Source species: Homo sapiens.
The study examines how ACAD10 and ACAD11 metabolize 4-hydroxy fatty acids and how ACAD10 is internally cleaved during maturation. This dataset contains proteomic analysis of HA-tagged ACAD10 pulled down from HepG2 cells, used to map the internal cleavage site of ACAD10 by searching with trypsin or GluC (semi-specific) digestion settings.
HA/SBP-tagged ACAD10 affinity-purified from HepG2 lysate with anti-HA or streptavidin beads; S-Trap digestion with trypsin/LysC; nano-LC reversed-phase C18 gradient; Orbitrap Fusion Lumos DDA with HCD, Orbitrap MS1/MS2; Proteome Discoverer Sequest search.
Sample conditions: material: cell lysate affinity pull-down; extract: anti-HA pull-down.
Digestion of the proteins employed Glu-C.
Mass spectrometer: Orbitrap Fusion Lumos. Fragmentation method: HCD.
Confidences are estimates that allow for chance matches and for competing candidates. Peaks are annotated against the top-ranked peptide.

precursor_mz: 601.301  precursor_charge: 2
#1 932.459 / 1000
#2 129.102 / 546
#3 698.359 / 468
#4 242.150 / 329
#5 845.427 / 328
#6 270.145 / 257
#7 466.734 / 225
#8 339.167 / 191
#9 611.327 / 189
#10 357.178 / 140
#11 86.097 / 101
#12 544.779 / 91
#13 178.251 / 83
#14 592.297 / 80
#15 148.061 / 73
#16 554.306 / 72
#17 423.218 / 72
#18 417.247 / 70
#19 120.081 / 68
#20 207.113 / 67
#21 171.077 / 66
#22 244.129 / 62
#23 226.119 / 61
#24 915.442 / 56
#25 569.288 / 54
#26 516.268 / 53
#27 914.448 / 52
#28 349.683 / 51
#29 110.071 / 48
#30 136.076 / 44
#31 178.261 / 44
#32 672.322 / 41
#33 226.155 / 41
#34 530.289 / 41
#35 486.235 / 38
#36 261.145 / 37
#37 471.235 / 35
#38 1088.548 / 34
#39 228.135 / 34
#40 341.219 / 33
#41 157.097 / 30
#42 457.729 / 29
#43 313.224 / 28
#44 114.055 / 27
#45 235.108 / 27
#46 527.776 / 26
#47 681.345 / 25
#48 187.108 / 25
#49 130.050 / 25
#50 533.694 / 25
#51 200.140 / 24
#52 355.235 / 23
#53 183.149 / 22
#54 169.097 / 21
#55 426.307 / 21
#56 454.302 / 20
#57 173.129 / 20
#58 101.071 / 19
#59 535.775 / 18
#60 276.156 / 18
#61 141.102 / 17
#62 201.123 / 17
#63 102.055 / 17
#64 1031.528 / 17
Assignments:
148.06,y1
261.15,y2
417.25,y3
554.31,y4
611.33,y5
698.36,y6
349.68,y6(2+)
845.43,y7
423.22,y7(2+)
932.46,y8
466.73,y8(2+)
1031.53,y9
516.27,y9(2+)
1088.55,y10
544.78,y10(2+)
114.06,b1
171.08,b2
270.15,b3
357.18,b4
471.24,b9(2+)
527.78,b10(2+)
130.05,y1-18
914.45,y8-18
915.44,y8-17
457.73,y8-18(2+)
535.78,y10-18(2+)
339.17,b4-18
486.24,b5-18
242.15,a3
592.30,prec-18(2+)
129.10,internal GV-28
157.10,internal GV
169.10,internal VS-18
187.11,internal VS
207.11,internal SF-28
226.12,internal GVS-18
235.11,internal SF
244.13,internal GVS
86.10,immonium L/I
102.06,immonium E
110.07,immonium H
120.08,immonium F
Assignment: [Acetyl]-AGVSFSGHRLE
Confidence in the match: 99%
Modified residues: acetylation on the N-terminus
Theoretical neutral mass: 1200.5887 Da
Share of listed intensity explained: 88%
Species: Homo sapiens